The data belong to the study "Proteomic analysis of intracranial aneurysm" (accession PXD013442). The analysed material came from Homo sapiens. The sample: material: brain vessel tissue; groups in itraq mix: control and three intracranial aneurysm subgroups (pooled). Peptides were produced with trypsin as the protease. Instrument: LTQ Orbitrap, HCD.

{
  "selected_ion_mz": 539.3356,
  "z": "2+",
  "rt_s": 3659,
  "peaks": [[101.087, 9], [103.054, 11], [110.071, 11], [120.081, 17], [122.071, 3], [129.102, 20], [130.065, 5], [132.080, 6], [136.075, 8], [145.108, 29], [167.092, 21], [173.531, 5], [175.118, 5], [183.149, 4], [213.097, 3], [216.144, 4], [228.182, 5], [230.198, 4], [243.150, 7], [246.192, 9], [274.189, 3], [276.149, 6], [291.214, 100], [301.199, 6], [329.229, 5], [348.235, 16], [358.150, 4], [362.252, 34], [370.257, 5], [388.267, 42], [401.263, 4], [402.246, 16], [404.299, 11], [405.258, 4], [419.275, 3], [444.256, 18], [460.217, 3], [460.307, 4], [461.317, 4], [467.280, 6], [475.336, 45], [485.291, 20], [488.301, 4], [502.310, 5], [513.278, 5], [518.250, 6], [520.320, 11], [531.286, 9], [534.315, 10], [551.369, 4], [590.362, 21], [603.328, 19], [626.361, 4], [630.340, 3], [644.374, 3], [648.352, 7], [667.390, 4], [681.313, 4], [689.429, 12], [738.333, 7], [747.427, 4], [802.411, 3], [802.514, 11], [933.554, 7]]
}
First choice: (itraq4)-MLVDLAK(itraq4) (firm)
Modified residues: an iTRAQ 4-plex tag on the N-terminus and an iTRAQ 4-plex tag on K7
Elemental formula: C43[13C]6H88N10[15N]2O12S
Calculated mass: 1076.6507 Da
Error: +5.5 ppm
Backbone bonds with an ion: 6 of 6
Species: Homo sapiens
Precursor neutral mass: 1076.657 Da
Residues whose order the peaks leave open: none
Peak annotations:
291.214	y1
475.336	y3
362.252	y2
145.108	cleaved tag
590.362	y4
603.328	b4
689.429	y5
802.514	y6
276.149	b1
488.301	b3
460.307	a3
274.189	y1-17